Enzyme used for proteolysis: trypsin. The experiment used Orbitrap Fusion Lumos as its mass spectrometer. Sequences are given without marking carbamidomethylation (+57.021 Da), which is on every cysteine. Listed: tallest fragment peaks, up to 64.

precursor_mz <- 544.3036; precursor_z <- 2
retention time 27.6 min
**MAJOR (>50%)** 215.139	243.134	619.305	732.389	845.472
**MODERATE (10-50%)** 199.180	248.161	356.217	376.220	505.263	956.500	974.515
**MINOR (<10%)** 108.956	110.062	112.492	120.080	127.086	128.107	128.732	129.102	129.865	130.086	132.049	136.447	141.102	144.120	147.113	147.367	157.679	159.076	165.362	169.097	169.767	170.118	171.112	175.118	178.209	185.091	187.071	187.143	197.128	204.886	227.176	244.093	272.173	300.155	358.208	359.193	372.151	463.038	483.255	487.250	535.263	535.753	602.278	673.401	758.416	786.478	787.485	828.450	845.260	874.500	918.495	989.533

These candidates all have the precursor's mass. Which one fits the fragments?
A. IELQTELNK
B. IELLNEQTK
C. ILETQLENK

B.

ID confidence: confident
Fragment annotation:
129.102: y1-H2O
130.086: y1-NH3
147.113: y1
199.180: int LL-CO
215.139: a2
227.176: int LL
243.134: b2
244.093: int NE
248.161: y2
356.217: b3
358.208: y3-H2O
359.193: y3-NH3
372.151: int NEQ
376.220: y3
487.250: y4-H2O
505.263: y4
602.278: y5-NH3
619.305: y5
732.389: y6
828.450: y7-NH3
845.472: y7
956.500: y8-H2O
974.515: y8